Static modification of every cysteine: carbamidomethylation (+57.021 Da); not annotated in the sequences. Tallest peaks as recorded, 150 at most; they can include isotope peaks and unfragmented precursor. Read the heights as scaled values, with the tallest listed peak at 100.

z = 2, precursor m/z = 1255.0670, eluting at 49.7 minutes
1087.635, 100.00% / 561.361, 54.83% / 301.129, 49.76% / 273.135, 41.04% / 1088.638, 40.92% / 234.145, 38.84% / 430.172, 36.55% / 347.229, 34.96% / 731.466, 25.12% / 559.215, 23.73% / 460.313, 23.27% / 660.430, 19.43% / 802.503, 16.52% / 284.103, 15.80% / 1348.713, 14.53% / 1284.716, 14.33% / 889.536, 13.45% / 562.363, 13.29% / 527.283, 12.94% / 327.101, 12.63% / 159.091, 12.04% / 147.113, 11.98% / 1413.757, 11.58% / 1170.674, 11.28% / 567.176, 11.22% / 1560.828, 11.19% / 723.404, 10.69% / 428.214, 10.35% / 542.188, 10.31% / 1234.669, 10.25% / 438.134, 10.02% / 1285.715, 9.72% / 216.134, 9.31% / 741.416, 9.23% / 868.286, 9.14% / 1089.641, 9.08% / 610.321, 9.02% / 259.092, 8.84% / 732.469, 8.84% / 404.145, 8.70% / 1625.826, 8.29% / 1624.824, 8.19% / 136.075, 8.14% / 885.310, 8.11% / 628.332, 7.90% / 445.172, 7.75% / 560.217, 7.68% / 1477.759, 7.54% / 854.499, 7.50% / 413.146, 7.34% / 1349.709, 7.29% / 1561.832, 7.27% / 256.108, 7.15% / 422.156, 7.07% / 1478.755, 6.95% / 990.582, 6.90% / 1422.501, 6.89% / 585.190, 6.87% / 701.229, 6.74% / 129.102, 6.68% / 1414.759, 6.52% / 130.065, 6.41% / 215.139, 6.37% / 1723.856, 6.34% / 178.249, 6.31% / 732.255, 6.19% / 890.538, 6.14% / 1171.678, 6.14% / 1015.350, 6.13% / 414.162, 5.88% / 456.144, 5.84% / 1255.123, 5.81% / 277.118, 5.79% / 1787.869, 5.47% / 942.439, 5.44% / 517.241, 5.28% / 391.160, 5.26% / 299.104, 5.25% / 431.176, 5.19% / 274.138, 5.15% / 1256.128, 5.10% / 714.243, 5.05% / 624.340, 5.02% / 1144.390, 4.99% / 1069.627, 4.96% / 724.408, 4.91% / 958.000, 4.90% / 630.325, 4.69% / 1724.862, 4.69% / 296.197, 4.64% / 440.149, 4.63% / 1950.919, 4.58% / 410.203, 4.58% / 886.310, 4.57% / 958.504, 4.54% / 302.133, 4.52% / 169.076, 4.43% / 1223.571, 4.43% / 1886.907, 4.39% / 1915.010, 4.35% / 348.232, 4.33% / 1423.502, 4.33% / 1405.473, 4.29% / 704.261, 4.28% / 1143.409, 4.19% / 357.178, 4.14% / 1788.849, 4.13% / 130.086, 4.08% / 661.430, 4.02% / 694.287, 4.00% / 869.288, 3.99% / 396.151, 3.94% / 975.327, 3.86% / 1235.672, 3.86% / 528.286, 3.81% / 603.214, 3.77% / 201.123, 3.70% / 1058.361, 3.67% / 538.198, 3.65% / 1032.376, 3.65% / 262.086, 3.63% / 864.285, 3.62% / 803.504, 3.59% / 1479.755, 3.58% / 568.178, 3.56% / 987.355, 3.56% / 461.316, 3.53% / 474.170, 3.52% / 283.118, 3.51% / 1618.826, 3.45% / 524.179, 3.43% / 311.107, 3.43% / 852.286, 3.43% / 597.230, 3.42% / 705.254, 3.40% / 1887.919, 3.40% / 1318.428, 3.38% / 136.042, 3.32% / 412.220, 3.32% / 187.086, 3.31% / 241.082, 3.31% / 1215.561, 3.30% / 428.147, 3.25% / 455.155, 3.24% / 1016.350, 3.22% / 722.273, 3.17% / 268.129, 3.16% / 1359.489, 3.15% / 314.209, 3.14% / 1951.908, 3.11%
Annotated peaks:
147.113,y1
234.145,y2
347.229,y3
460.313,y4
561.361,y5
660.430,y6
731.466,y7
802.503,y8
889.536,y9
990.582,y10
1087.635,y11
1234.669,y12
1348.713,y13
1477.759,y14
1624.824,y15
1787.869,y16
1950.919,y17
301.129,b2
430.172,b3
559.215,b4
722.273,b5
885.310,b6
1032.376,b7
1422.501,b10
129.102,y1-H2O
130.086,y1-NH3
216.134,y2-H2O
1069.627,y11-H2O
1170.674,y12-CH4SO
1284.716,y13-CH4SO
1413.757,y14-CH4SO
1560.828,y15-CH4SO
1723.856,y16-CH4SO
283.118,b2-H2O
284.103,b2-NH3
413.146,b3-NH3
542.188,b4-NH3
704.261,b5-H2O
705.254,b5-NH3
868.286,b6-NH3
1015.350,b7-NH3
1143.409,b8-H2O
1144.390,b8-NH3
1405.473,b10-NH3
273.135,a2
694.287,a5
201.123,VT internal
215.139,TL internal
241.082,EE-H2O internal
259.092,EE internal
262.086,NM[Oxidation] internal
277.118,FE internal
296.197,VTL-H2O internal
299.104,YM[Dioxidation]-CO internal
311.107,M[Dioxidation]F internal
314.209,VTL internal
327.101,YM[Dioxidation] internal
357.178,PTSA internal
391.160,FEN internal
404.145,EEY-H2O internal
422.156,EEY internal
428.214,PTSAA internal
438.134,EYM[Dioxidation]-H2O internal
440.149,M[Dioxidation]FE internal
445.172,WEE internal
456.144,EYM[Dioxidation] internal
474.170,YM[Dioxidation]F internal
527.283,PTSAAV internal
538.198,FENM[Oxidation] internal
585.190,EEYM[Dioxidation] internal
603.214,EYM[Dioxidation]F internal
136.075,immonium Y
159.091,immonium W
274.138,a2 iso1
302.133,b2 iso1
348.232,y3 iso1
431.176,b3 iso1
461.316,y4 iso1
528.286,PTSAAV internal iso1
560.217,b4 iso1
562.363,y5 iso1
661.430,y6 iso1
732.469,y7 iso1
803.504,y8 iso1
869.288,b6-NH3 iso1
886.310,b6 iso1
890.538,y9 iso1
1016.350,b7-NH3 iso1
1088.638,y11 iso1
1089.641,y11 iso2
1171.678,y12-CH4SO iso1
1235.672,y12 iso1
1285.715,y13-CH4SO iso1
1349.709,y13 iso1
1414.759,y14-CH4SO iso1
1423.502,b10 iso1
1478.755,y14 iso1
1479.755,y14 iso2
1561.832,y15-CH4SO iso1
1625.826,y15 iso1
1724.862,y16-CH4SO iso1
1951.908,y17 iso1
Best match: NWEEYM[Dioxidation]FENM[Oxidation]PTSAAVTLLSK (highly likely, 90%)
Elemental formula: C110H165N25O38S2
Calculated monoisotopic mass: 2508.1189 Da
Precursor mass error: +0.2 ppm
Intensity explained: 82%
Cleavages seen: 19 of 20
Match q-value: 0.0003
Precursor neutral mass: 2508.119 Da

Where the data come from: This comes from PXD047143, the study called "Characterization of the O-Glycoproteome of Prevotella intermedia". The biological material was derived from Prevotella intermedia ATCC 25611 = DSM 20706. The protease here was trypsin. For these measurements the instrument was Orbitrap Fusion Lumos.